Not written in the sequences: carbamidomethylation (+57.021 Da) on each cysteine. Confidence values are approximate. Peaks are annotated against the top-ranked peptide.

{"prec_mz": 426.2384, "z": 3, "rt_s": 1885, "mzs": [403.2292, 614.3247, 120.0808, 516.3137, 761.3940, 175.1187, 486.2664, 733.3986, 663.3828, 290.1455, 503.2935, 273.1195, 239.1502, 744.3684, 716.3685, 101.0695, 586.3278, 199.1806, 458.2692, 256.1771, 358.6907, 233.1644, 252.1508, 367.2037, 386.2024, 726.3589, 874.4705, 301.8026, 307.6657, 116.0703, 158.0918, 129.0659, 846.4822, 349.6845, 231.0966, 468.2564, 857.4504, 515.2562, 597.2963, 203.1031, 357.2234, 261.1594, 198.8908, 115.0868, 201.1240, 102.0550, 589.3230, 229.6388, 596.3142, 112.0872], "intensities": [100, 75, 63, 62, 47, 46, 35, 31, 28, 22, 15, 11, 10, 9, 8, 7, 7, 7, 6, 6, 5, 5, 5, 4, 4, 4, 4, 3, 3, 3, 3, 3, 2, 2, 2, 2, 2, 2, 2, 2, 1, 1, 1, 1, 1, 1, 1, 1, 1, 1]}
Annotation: 101.0695 is immonium Q, 102.0550 is immonium E, 112.0872 is immonium R-NH3, 120.0808 is b2-NH3++, 158.0918 is y1-NH3+, 175.1187 is y1+, 203.1031 is internal TE-CO, 231.0966 is internal TE, 233.1644 is internal FL-CO, 239.1502 is b2-NH3+, 256.1771 is b2+, 261.1594 is internal FL, 273.1195 is y2-NH3+, 290.1455 is y2+, 307.6657 is b5++, 357.2234 is b3+, 386.2024 is y3-NH3+, 403.2292 is y3+, 458.2692 is a4+, 468.2564 is b4-H2O+, 486.2664 is b4+, 515.2562 is internal RTEQ, 516.3137 is y4+, 586.3278 is a5+, 589.3230 is y9++, 596.3142 is b5-H2O+, 597.2963 is b5-NH3+, 614.3247 is b5+, 663.3828 is y5+, 733.3986 is a6+, 744.3684 is b6-NH3+, 761.3940 is b6+, 846.4822 is a7+, 857.4504 is b7-NH3+, 874.4705 is b7+
First choice: VRTEQFLIDR
Match confidence: 0.99
Modified residues: none
Precursor error: -0.1 ppm
Species: Sordaria macrospora
Observed mass: 1275.693 Da

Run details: The sample was taken from Sordaria macrospora. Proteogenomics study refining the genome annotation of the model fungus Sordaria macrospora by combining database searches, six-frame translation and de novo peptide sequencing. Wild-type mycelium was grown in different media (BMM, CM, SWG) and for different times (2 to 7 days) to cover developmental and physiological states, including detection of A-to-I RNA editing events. Sample details: strain: R19027 (wild type); genotype: wild type; genome: PRJNA391581; material: mycelium; time: 7 days; medium: BMM liquid medium; method: trypsin digestion, pH 8. Proteolytic enzyme: trypsin.